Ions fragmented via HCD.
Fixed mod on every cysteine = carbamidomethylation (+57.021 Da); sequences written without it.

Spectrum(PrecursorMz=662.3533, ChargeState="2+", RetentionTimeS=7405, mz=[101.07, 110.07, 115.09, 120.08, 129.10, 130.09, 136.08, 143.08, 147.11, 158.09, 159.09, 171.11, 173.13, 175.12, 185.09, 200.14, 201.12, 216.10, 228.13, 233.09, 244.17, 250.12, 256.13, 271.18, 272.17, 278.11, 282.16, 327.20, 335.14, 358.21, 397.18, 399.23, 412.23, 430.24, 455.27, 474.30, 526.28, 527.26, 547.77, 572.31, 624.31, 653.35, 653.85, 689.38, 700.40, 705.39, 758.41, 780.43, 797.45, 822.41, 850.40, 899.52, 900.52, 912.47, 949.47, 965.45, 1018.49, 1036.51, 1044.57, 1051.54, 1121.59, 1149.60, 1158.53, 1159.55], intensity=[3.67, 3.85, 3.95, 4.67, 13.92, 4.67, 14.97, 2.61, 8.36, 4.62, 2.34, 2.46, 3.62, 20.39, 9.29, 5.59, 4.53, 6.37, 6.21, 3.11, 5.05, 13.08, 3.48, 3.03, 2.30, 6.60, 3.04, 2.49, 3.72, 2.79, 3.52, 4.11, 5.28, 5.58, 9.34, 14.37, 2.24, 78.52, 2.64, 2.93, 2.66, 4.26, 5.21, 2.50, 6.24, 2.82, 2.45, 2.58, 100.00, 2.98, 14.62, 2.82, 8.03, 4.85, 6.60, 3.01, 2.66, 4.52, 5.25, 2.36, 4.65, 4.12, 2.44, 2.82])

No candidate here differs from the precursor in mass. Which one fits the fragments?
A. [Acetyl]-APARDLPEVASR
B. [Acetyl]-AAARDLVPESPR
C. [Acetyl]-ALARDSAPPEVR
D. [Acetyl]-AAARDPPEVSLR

Selected: D, [Acetyl]-AAARDPPEVSLR. Matched b and y ions by option: 2 for A, 10 for B, 2 for C and 14 for D.

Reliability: very high, 99%
Fragment assignments: 115.09 AA-CO internal, 143.08 AA internal, 158.09 y1-NH3, 173.13 SL-CO internal, 175.12 y1, 185.09 b2, 201.12 SL internal, 228.13 a3, 256.13 b3, 271.18 y2-NH3, 358.21 y3-NH3, 399.23 y7++, 412.23 b4, 474.30 y4, 526.28 y9-NH3++, 527.26 b5, 624.31 b6, 653.35 p-H2O++, 653.85 p-H2O++ iso1, 700.40 y6, 780.43 y7-NH3, 797.45 y7, 822.41 a8, 850.40 b8, 912.47 y8, 949.47 b9, 1018.49 b10-H2O, 1036.51 b10